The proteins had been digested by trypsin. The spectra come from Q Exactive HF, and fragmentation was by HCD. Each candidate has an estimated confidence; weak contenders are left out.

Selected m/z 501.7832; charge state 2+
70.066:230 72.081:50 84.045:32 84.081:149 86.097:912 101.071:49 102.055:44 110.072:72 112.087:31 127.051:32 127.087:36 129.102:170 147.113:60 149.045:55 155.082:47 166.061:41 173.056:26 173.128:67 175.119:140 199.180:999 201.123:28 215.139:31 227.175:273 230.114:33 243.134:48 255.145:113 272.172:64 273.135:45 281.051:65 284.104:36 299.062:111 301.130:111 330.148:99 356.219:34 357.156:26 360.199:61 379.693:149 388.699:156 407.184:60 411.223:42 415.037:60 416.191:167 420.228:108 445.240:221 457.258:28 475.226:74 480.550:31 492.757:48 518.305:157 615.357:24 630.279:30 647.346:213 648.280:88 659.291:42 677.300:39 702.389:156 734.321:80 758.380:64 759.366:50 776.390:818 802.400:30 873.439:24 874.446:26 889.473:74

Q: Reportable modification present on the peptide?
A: No reportable modification.

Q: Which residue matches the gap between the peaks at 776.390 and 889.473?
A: Delta = 113.083; match: leucine or isoleucine (L/I) (residue mass 113.084).

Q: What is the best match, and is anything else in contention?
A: LIEESQRK, secure

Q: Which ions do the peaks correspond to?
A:
imm. E-H2O 84.045
imm. K-NH3 84.081
imm. L/I 86.097
imm. Q 101.071
imm. E 102.055
imm. R-NH3 112.087
y1-H2O 129.102
y1 147.113
a2 199.180
int IE-CO 215.139
b2 227.175
int IE 243.134
b3 356.219
y6-H2O(2+) 379.693
y6(2+) 388.699
y7(2+) 445.240
y4 518.305
y5 647.346
y6-H2O 758.380
y6-NH3 759.366
y6 776.390
y7 889.473

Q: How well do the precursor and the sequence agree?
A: Theoretical m/z = 501.7826, thus error = +1.3 ppm.

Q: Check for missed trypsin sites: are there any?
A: Uncut after R7; total 1.

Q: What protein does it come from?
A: Pinin (PNN, Q9H307), residues 255 to 262.